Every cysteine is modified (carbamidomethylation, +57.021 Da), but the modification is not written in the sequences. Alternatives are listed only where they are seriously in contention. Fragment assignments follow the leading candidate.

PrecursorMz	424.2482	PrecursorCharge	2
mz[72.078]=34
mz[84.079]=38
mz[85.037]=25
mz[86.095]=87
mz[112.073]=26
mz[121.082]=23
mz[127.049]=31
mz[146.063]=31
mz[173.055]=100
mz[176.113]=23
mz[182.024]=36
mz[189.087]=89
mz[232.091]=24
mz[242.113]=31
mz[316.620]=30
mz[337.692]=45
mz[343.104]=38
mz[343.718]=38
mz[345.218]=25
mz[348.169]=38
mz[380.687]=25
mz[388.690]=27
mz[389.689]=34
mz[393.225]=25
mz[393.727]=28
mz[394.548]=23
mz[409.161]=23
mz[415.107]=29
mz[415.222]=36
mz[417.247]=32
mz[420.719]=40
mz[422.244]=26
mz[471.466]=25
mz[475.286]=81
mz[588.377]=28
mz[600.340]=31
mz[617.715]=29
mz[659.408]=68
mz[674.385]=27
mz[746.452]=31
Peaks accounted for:
475.286,y5
588.377,y6
659.408,y7
746.452,y8
189.087,b2
242.113,b3-H2O
86.095,imm(L/I)
Likeliest peptide: TSAIGGTIK, probability 0.98
Mods: none | Precursor mass error: +0.9 ppm | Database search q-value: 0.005 | Neutral mass: 846.482 Da

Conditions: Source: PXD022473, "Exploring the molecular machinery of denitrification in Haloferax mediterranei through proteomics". Sample origin: Haloferax mediterranei ATCC 33500. Sample details: strain: R-4 (ATCC 33500); material: membrane fraction (detergent micelles); genotype: wild type; treatment: anaerobic with 50 mM nitrate (denitrifying); time: 6 days anaerobic incubation; medium: 20% salt water with 0.5% yeast extract; extract: Triton X-100 solubilised membrane proteins; method: reversed-phase peptide LC, positive ESI QTOF, Auto MS/MS. Protein cleavage by trypsin. MS/MS fragmentation: CID.